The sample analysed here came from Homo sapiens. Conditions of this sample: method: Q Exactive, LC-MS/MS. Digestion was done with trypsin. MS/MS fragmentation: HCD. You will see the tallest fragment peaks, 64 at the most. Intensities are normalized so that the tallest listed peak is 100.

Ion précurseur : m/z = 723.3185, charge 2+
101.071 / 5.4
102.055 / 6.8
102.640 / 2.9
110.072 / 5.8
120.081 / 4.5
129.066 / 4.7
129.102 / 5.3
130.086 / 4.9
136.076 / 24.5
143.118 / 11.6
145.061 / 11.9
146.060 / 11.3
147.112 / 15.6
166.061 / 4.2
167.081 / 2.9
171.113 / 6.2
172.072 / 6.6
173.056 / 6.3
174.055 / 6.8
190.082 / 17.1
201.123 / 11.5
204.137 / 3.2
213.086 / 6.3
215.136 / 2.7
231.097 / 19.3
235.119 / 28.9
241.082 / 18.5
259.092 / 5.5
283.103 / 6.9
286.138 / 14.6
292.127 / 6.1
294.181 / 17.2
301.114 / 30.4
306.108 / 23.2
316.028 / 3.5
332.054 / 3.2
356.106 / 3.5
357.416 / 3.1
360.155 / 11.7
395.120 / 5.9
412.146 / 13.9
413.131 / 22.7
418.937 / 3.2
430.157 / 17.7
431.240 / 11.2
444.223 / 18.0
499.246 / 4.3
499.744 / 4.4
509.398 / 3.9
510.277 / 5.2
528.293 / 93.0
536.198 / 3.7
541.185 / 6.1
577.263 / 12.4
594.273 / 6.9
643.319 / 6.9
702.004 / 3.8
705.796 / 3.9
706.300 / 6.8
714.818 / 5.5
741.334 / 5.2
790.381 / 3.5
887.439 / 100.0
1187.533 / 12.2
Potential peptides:
#1 EENGQ[Deamidated]PFDPHFK [likely]
#2 EEN[Deamidated]GQPFDPHFK [long shot]
Protein: Cytochrome P450 2J2 (CYP2J2, P51589)
Position in protein: 172-183
Marked peaks (top candidate):
101.071 / 5.4 [?]
102.055 / 6.8 [a1]
102.640 / 2.9 [?]
110.072 / 5.8 [imm(H)]
120.081 / 4.5 [imm(F)]
129.066 / 4.7 [?]
129.102 / 5.3 [y1-H2O]
130.086 / 4.9 [y1-NH3]
136.076 / 24.5 [?]
143.118 / 11.6 [?]
145.061 / 11.9 [?]
146.060 / 11.3 [?]
147.112 / 15.6 [y1]
166.061 / 4.2 [?]
167.081 / 2.9 [?]
171.113 / 6.2 [?]
172.072 / 6.6 [internal-NG]
173.056 / 6.3 [?]
174.055 / 6.8 [?]
190.082 / 17.1 [?]
201.123 / 11.5 [?]
204.137 / 3.2 [?]
213.086 / 6.3 [internal-DP]
215.136 / 2.7 [?]
231.097 / 19.3 [a2]
235.119 / 28.9 [internal-PH]
241.082 / 18.5 [b2-H2O]
259.092 / 5.5 [b2]
283.103 / 6.9 [internal-ENG-H2O]
286.138 / 14.6 [?]
292.127 / 6.1 [?]
294.181 / 17.2 [y2]
301.114 / 30.4 [internal-ENG]
306.108 / 23.2 [?]
316.028 / 3.5 [?]
332.054 / 3.2 [?]
356.106 / 3.5 [b3-NH3]
357.416 / 3.1 [?]
360.155 / 11.7 [internal-PFD]
395.120 / 5.9 [?]
412.146 / 13.9 [b4-H2O]
413.131 / 22.7 [b4-NH3]
418.937 / 3.2 [?]
430.157 / 17.7 [b4]
431.240 / 11.2 [y3]
444.223 / 18.0 [y7²⁺]
499.246 / 4.3 [?]
499.744 / 4.4 [y8-H2O²⁺]
509.398 / 3.9 [?]
510.277 / 5.2 [y4-H2O]
528.293 / 93.0 [y4]
536.198 / 3.7 [?]
541.185 / 6.1 [b5-H2O]
577.263 / 12.4 [?]
594.273 / 6.9 [y10²⁺]
643.319 / 6.9 [y5]
702.004 / 3.8 [?]
705.796 / 3.9 [?]
706.300 / 6.8 [?]
714.818 / 5.5 [?]
741.334 / 5.2 [internal-PFDPHF]
790.381 / 3.5 [y6]
887.439 / 100.0 [y7]
1187.533 / 12.2 [?]